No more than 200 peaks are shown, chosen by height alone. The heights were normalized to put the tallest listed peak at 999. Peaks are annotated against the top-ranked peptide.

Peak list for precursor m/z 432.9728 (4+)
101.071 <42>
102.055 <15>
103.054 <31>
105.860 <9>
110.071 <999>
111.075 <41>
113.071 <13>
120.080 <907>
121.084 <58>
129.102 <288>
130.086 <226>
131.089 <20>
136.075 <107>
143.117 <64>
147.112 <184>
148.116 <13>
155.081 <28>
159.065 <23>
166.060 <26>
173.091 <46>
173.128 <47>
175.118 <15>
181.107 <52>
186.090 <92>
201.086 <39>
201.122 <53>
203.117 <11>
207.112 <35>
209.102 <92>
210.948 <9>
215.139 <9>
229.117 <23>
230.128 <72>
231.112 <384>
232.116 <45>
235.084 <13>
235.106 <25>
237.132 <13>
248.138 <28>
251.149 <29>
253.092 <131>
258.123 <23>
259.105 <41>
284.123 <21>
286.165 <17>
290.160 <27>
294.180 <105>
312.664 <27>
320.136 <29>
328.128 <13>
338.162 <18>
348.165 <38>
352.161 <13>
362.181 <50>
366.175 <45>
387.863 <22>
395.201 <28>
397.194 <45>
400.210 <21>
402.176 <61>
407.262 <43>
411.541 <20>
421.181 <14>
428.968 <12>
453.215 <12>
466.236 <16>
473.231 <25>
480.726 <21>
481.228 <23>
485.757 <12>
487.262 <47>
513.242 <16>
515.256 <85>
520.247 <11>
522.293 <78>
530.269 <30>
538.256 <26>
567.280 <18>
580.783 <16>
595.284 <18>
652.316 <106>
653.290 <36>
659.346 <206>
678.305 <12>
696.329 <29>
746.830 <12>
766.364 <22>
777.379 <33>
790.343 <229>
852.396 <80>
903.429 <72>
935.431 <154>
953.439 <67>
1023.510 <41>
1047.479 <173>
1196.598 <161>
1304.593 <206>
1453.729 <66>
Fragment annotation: 101.071 is a1, 102.055 is Imm-E, 110.071 is Imm-H, 111.075 is Imm-H isotope, 120.080 is Imm-F, 121.084 is Imm-F isotope, 129.102 is y1-H2O, 130.086 is y1-NH3, 131.089 is y1-NH3 isotope, 147.112 is y1, 148.116 is y1 isotope, 173.091 is internal-AE-CO, 173.128 is internal-TV-CO, 181.107 is internal-HA-CO, 201.086 is internal-AE, 201.122 is internal-TV, 207.112 is internal-FS-CO, 209.102 is internal-HA, 229.117 is internal-DL, 235.106 is internal-FS, 237.132 is internal-VH, 248.138 is a2, 251.149 is internal-IH, 253.092 is internal-HD, 258.123 is b2-H2O, 259.105 is b2-NH3, 294.180 is y2, 352.161 is internal-VHD, 362.181 is b7-H2O++, 366.175 is internal-HDL, 395.201 is internal-SGIH, 402.176 is b4-H2O, 407.262 is y3, 513.242 is internal-HDLF, 515.256 is b5-H2O, 522.293 is y4, 530.269 is y9++, 595.284 is b11-H2O++, 652.316 is b6-H2O, 653.290 is b12-NH3++, 659.346 is y5, 852.396 is b8-H2O, 953.439 is b9-H2O, 1196.598 is y10, 1304.593 is b12-H2O, 1453.729 is y13
Best match: QFSGIHAETVHDLFK [0.99]
Molecular formula: C79H117N21O23
Intensity explained: 69%
Observed mass: 1727.862 Da

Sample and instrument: Cleaved with trypsin. The measurements were made on Q Exactive. The peak lists were processed by MaxQuant, which moves fragments of known charge to their 1+ m/z.